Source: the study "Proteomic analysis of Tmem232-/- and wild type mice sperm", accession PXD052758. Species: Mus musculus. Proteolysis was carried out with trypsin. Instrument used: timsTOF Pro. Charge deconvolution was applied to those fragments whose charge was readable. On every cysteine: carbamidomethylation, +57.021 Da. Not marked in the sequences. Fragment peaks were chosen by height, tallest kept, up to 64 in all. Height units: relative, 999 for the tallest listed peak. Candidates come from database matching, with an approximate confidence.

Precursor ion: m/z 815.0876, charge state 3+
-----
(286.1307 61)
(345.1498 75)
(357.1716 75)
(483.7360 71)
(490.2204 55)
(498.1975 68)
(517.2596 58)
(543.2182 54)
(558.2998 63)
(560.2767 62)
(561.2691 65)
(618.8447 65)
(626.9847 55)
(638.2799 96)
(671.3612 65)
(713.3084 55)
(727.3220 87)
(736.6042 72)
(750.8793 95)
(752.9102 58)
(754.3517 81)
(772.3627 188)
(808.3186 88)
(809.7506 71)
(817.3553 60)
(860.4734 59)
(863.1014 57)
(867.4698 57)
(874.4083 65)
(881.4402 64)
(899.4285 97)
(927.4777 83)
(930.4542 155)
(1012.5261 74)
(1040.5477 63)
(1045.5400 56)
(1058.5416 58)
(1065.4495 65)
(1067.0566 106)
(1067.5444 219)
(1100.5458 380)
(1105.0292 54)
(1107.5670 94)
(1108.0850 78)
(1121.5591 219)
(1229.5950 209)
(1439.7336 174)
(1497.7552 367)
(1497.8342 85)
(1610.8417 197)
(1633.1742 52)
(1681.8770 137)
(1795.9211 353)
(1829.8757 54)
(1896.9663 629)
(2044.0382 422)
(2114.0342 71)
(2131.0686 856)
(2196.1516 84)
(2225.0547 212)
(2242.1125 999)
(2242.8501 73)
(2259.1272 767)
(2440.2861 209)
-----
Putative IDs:
* AIQSFTNALHLQSGDKNCLVAR - fairly confident, 90%
Monoisotopic mass: 2442.2438 Da
Mass error: -1.1 ppm
Matched intensity: 54%
Bonds covered: 10 of 21
Organism: Mus musculus
Order not shown by the fragments: A1-I2, H10-Q12, S13-D15, K16-R22
What each peak is: [(560.2767, "y10++"), (860.4734, "y7"), (1121.5591, "y20-NH3++"), (1229.5950, "y11-H2O"), (1497.7552, "y13"), (1610.8417, "y14"), (1681.8770, "y15"), (1795.9211, "y16"), (1896.9663, "y17"), (2044.0382, "y18"), (2114.0342, "y19-NH3"), (2131.0686, "y19"), (2242.1125, "y20-NH3"), (2259.1272, "y20")]